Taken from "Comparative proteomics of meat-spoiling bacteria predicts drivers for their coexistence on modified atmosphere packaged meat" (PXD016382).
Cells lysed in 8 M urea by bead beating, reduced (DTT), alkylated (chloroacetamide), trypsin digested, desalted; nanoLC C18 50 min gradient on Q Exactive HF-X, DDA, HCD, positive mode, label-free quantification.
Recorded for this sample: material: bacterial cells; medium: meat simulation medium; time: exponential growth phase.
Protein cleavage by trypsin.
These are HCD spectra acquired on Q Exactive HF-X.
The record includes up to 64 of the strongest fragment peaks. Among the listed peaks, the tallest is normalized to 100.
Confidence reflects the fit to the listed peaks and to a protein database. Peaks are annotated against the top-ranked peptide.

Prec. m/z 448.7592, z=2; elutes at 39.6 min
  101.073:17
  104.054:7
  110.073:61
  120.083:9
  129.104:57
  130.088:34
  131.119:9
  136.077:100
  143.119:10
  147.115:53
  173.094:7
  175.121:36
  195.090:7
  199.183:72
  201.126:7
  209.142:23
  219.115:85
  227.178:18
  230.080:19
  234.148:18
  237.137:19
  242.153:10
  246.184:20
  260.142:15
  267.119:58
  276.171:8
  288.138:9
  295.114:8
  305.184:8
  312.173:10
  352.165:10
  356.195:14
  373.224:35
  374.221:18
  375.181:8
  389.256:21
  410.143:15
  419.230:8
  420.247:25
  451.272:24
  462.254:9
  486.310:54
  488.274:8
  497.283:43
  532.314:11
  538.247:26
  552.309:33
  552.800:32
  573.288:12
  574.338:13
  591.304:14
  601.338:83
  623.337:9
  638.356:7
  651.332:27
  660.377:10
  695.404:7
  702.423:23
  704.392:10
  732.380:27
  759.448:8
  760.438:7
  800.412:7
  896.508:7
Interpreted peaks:
110.073  immonium H
129.104  y1-H2O
130.088  y1-NH3
147.115  y1
195.090  b2
234.148  y2
305.184  y3
419.230  y4
420.247  y8++
532.314  y5
702.423  y7
896.508  p
Suggested sequence: GHGILNASK
Posterior probability: 99%
Next best: none
Mods: none | Precursor error: +18.1 ppm | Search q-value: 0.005 | Cleavage: one end was not made by the enzyme